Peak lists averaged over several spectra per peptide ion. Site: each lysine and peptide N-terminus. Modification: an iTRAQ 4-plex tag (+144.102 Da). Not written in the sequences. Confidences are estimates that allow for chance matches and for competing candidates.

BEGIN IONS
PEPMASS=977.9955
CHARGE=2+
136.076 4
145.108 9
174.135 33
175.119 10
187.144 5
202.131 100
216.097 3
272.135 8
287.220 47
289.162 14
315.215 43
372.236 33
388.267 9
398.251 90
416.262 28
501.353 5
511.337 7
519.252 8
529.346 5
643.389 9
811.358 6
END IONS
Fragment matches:
y1: 175.119
y2: 289.162
y4: 519.252
y6: 811.358
b1: 202.131
b2: 315.215
b3: 416.262
b4: 529.346
b5: 643.389
y2-NH3: 272.135
b3-H2O: 398.251
b4-H2O: 511.337
a1: 174.135
a2: 287.220
a3: 388.267
a4: 501.353
internal NT: 216.097
imm. Y: 136.076
tag ion: 145.108
Sequence: GITINTATVEYETENR (confident)
Modified residues: only the fixed ones; Molecular formula: C80[13C]3H135N22[15N]O31; Calculated monoisotopic mass: 1953.9765 Da; Bonds covered: 9 of 15; Protein: Elongation factor Tu, chloroplastic (TUFA, P17745); Position in protein: 127-142; Protein's organism: Arabidopsis thaliana

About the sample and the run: The sample is from Arabidopsis thaliana. Dissociation method: HCD.